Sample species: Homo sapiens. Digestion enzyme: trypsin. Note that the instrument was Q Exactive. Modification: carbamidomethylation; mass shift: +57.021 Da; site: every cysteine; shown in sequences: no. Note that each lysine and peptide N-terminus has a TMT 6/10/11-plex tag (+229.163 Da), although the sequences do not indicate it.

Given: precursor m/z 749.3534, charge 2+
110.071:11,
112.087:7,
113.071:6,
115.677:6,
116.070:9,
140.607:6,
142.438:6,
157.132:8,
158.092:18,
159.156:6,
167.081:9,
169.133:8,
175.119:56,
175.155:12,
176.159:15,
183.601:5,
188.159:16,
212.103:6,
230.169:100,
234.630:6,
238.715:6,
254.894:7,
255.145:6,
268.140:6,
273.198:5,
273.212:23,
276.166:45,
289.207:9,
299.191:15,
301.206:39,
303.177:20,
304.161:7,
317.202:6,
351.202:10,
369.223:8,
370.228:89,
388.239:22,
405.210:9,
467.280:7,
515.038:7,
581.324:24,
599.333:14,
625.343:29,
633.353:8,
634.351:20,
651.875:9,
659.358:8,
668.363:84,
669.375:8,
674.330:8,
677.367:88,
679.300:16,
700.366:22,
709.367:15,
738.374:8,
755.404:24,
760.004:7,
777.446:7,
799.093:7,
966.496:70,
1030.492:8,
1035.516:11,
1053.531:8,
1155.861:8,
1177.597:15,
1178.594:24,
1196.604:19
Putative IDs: {"AS(+79.97)PNPVAM(+15.99)ETR": "near certain"}
Modifications: phosphorylation on S2 and oxidation on M8
Mass error: +1.7 ppm
Matched intensity: 46%
From protein: Histone deacetylase complex subunit SAP130 (SAP130, Q9H0E3)
Residues: 464-474
Order taken from the database: P3-N4, P5-M8
Peak annotations: y1 +R = 175.119; y2 +T = 276.166; y3 +E = 405.210; y9 = 1030.492; b1 +A = 301.206; b4 +S(+79.97)PN = 679.300; y1-17 = 158.092; y7-64 = 755.404; y9-64 = 966.496; b2-98 = 370.228; b3-98 = 467.280; b4-98 = 581.324; b6-98 = 777.446; a1 = 273.212; precursor-98^2 = 700.366; Imm-R-17 = 112.087; cleaved tag = 230.169